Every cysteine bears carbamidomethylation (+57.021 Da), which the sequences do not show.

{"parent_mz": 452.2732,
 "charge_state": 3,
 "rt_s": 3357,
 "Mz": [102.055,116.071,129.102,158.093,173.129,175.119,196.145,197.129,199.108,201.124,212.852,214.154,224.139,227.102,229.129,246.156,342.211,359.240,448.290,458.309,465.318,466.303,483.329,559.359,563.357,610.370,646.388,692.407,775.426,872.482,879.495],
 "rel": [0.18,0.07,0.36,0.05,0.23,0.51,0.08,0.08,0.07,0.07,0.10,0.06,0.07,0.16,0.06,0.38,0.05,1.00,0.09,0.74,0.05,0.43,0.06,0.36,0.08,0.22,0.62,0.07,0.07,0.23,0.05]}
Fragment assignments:
y1: 175.119
y2: 246.156
y3: 359.240
y4: 458.309
y5: 559.359
y6: 646.388
y7: 775.426
y8: 872.482
b4: 483.329
y1-NH3: 158.093
y2-NH3: 229.129
y3-NH3: 342.211
b2-H2O: 224.139
b4-H2O: 465.318
b4-NH3: 466.303
b5-NH3: 563.357
b8-H2O: 879.495
a2: 214.154
int. TV-CO: 173.129
int. PE-CO: 199.108
int. TV: 201.124
int. PE: 227.102
E immonium: 102.055
Putative peptide: QLKLPESTVIAR - 0.99
Mods: none; Chemical formula: C60H107N17O18; Mass error: -0.2 ppm; Bond coverage: 8 of 11; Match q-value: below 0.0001

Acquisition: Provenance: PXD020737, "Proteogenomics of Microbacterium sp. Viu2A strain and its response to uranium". Sample origin: Microbacterium sp. Experimental condition: strain: Viu2A. For digestion, trypsin was used. The mass spectrometer was Q Exactive HF.